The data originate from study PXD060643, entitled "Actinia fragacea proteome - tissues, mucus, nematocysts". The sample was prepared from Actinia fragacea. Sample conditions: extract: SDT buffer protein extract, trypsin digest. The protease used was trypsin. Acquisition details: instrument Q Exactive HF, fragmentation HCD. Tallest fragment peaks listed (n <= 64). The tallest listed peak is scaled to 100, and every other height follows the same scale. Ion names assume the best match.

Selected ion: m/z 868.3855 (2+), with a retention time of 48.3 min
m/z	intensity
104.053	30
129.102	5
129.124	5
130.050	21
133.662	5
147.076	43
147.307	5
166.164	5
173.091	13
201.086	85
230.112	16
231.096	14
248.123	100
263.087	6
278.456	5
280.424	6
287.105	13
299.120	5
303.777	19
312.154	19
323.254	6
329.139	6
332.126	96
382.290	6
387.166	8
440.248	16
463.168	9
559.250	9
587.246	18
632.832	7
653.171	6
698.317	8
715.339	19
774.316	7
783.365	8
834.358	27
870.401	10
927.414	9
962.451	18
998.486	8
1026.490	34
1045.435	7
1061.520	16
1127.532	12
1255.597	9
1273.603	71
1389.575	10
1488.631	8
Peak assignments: y1 (147.076); y2 (248.123); y8 (834.358); y9 (962.451); y10 (1061.520); y12 (1273.603); b2 (201.086); b3 (332.126); b4 (463.168); b7 (774.316); b13 (1389.575); b14 (1488.631); y1-NH3 (130.050); y2-H2O (230.112); y2-NH3 (231.096); y12-H2O (1255.597); a2 (173.091); internal MM (263.087); internal PDV (312.154); internal PDVK (440.248); internal PDMSGV (587.246); imm M (104.053)
Putative peptide: AEMMPDVKPDMSGVTQ
Certainty: 0.99
Molecular formula: C71H118N18O26S3
Mass error: -3.6 ppm
Cleavages seen: 9 of 15
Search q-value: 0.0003
Protein match: Microtubule-associated protein futsch-like (LOC116298974, A0A6P8ICI1)
Position in protein: 115-130
Neutral mass: 1734.756 Da
Specificity: one end was not made by the enzyme
Order not fixed by the main ion series: A1-E2, P5-D6, P9-G13